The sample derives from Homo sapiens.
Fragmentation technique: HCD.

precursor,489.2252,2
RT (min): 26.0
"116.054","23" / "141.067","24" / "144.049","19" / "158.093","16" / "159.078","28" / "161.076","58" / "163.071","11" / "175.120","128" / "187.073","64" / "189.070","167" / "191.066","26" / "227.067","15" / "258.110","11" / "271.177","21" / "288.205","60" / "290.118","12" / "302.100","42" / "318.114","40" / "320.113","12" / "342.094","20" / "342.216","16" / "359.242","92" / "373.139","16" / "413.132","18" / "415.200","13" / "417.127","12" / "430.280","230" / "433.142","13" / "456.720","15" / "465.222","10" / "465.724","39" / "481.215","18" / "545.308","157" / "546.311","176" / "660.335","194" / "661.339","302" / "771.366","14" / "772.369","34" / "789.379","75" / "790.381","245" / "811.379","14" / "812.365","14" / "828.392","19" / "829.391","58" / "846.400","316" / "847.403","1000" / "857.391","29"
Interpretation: MGEDDAALR 0.99
Formula: C38H64N12O16S; Calculated mass: 976.4284 Da; Error: +7.6 ppm; Explained intensity: 46%; Cleavages seen: 8 of 8; Protein: Thyrotropin-releasing hormone-degrading ectoenzyme (TRHDE, Q9UKU6); Position in protein: 46-54; Species: Homo sapiens
Peak annotations:
- 846.400: y8
- 430.280: y4
- 660.335: y6
- 189.070: b2
- 545.308: y5
- 175.120: y1
- 359.242: y3
- 789.379: y7
- 187.073: internal GE
- 288.205: y2
- 161.076: a2
- 302.100: internal GED
- 318.114: b3
- 159.078: internal GE-CO
- 271.177: y2-NH3
- 828.392: y8-H2O
- 158.093: y1-NH3
- 342.216: y3-NH3
- 373.139: internal DDAA
- 771.366: y7-H2O
- 433.142: b4
- 290.118: a3
- 417.127: internal GEDD
- 258.110: internal DAA